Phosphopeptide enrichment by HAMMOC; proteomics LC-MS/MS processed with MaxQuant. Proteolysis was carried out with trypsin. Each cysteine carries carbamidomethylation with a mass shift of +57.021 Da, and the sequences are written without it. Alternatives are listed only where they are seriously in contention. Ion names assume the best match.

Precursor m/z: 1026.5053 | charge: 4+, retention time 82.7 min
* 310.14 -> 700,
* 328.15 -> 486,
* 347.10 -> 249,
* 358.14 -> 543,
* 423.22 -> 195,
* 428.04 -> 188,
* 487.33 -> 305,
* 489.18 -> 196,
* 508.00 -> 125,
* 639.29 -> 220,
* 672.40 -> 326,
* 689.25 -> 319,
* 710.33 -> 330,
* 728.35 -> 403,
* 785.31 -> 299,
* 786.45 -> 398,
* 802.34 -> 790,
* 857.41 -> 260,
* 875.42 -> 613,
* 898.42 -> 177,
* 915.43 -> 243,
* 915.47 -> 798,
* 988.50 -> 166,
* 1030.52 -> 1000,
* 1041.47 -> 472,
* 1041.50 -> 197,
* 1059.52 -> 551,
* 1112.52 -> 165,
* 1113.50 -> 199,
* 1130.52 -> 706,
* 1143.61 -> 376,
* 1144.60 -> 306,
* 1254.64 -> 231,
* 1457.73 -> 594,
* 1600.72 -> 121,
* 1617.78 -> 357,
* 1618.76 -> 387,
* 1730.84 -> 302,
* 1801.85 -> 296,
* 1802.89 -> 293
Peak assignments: 310.14 (int. PET-H2O) | 328.15 (int. PET) | 347.10 (int. CGE) | 358.14 (b3+) | 487.33 (y4+) | 489.18 (b4+) | 672.40 (y6+) | 689.25 (b6+) | 785.31 (b7-NH3+) | 786.45 (y7+) | 802.34 (b7+) | 857.41 (y15-NH3++) | 915.43 (b8+) | 1030.52 (y9+) | 1041.47 (b10-H2O+) | 1112.52 (b11-H2O+) | 1113.50 (b11-NH3+) | 1130.52 (b11+) | 1143.61 (y10+) | 1254.64 (y11-NH3+) | 1457.73 (y13+) | 1600.72 (y14-NH3+) | 1617.78 (y14+) | 1730.84 (y15+) | 1801.85 (y16+)
Top candidate: NDQMAELLSGALAPETLSEAFIAICGEQLDENGQNLIK - 90%
Elemental formula: C175H284N46O63S2
Monoisotopic mass: 4101.9875 Da
Share of listed intensity explained: 67%
Bond coverage: 15 of 37
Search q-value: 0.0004
Observed mass: 4101.992 Da
Residues whose order the peaks leave open: N1-Q3, A5-E6, S9-A11, L12-I22, G26-Q28, D30-E31, G33-Q34, N35-K38